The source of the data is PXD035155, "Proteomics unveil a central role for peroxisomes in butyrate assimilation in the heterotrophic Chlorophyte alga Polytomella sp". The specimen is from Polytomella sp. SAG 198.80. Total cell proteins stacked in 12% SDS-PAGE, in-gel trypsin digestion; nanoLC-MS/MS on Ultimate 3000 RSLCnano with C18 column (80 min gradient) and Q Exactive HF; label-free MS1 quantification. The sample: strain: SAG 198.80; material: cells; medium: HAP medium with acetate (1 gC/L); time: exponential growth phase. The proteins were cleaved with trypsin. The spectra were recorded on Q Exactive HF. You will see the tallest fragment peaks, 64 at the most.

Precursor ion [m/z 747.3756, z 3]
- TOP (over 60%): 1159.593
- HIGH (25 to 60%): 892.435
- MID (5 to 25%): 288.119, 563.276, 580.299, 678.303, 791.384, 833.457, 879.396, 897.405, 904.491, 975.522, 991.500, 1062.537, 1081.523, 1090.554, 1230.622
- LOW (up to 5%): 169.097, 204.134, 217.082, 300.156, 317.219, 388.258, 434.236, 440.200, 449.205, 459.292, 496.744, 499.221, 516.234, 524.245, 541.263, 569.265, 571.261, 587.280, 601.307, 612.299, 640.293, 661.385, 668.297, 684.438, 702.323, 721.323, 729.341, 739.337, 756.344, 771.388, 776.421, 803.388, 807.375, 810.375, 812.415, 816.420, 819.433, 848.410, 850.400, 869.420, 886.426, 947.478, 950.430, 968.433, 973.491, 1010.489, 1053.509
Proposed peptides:
  HKEEGSAASLAPAVTLDESATR (confidence 0.99)
PTMs: none
Chemical formula: C93H154N28O36
Share of listed intensity explained: 71%
Backbone bonds with an ion: 14 of 21
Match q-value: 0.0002
Annotated peaks: 169.097 = internal AP, 217.082 = internal ES, 288.119 = internal ESA, 434.236 = y4, 440.200 = b9-H2O 2+, 449.205 = b9 2+, 496.744 = b10-H2O 2+, 524.245 = b4, 541.263 = b11 2+, 563.276 = y5, 580.299 = y11 2+, 668.297 = b6, 678.303 = y6, 721.323 = b7-H2O, 739.337 = b7, 791.384 = y7, 810.375 = b8, 879.396 = b9-H2O, 892.435 = y8, 897.405 = b9, 973.491 = y9-H2O, 991.500 = y9, 1010.489 = b10, 1062.537 = y10, 1081.523 = b11, 1159.593 = y11, 1230.622 = y12